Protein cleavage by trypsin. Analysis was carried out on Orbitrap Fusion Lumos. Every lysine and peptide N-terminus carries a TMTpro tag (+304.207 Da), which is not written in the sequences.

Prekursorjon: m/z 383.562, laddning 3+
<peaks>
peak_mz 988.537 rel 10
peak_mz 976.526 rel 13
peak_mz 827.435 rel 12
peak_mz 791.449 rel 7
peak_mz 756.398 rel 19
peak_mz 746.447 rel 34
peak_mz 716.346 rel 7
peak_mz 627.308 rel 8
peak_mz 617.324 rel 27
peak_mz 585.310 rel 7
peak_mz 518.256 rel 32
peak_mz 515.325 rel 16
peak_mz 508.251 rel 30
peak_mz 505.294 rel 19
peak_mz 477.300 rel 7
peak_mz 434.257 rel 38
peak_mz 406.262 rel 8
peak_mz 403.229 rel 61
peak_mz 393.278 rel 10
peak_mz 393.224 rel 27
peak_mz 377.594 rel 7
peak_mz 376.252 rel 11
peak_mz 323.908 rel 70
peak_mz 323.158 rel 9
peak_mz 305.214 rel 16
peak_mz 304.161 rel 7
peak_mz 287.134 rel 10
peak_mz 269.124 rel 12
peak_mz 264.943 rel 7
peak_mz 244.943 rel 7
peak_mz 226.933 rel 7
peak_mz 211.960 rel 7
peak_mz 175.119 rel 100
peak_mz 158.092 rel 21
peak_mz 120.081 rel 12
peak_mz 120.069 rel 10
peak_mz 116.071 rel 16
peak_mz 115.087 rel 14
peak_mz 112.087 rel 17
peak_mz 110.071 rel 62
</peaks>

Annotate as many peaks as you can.
175.119 -> y1 +R, 304.161 -> y2 +E, 403.229 -> y3 +V, 518.256 -> y4 +D, 617.324 -> y5 +V, 376.252 -> b1 +A, 746.447 -> b4 +RVD, 158.092 -> y1-NH3, 287.134 -> y2-NH3, 756.398 -> y6-NH3, 515.325 -> b2-NH3, 112.087 -> R-NH3 immonium, 305.214 -> intact tag

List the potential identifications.
ARVDVER
Confidence: very strong